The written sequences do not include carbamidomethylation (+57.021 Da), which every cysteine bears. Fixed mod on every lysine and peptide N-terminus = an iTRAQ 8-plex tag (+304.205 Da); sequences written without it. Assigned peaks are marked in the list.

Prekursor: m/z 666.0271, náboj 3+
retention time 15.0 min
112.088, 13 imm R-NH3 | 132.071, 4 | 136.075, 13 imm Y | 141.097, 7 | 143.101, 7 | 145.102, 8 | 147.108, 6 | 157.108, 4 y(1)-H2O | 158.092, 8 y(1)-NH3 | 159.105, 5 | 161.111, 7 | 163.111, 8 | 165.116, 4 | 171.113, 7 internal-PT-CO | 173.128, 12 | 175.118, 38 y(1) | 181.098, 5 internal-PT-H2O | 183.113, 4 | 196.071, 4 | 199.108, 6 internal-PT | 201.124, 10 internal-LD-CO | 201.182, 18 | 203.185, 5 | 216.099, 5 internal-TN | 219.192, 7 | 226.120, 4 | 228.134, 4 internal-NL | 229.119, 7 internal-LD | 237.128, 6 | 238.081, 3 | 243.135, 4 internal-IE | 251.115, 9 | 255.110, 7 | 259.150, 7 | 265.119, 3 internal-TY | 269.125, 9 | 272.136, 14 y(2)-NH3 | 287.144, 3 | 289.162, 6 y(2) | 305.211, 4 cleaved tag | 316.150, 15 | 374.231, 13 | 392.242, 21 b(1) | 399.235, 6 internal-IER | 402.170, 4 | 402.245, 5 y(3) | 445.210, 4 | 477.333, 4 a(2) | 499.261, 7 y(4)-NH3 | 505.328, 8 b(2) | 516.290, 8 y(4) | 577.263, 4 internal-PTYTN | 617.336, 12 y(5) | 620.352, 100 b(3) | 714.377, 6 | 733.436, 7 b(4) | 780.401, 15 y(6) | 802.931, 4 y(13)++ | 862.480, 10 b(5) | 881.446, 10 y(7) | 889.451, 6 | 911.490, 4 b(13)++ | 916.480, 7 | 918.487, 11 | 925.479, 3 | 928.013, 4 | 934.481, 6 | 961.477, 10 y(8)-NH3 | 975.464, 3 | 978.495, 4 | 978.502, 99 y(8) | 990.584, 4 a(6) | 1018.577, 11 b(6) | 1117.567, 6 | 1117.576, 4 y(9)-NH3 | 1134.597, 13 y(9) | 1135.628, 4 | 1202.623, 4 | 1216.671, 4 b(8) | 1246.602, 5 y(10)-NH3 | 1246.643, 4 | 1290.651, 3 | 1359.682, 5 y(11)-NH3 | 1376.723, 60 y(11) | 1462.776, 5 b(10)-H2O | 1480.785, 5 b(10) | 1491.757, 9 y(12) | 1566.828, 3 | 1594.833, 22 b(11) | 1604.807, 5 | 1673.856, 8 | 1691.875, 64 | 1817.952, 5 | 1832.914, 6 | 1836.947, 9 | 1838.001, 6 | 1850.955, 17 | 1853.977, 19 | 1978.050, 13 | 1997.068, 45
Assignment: SLDIERPTYTNLNR (99%)
PTMs: only the fixed ones; Chemical formula: C79[13C]7H142N25[15N]O28; Theoretical neutral mass: 1995.0692 Da; Precursor mass error: -4.9 ppm; Explained intensity: 58%; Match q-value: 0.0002; Order not fixed by the main ion series: none

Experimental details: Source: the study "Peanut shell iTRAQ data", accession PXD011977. The sample was obtained from Arachis hypogaea. Sample details: run type: fraction series; material: shell; extract: high-pH reversed-phase peptide fraction; itraq channels: mixed treatment conditions. The peptides result from digestion with trypsin. Mass spectrometer: TripleTOF 5600.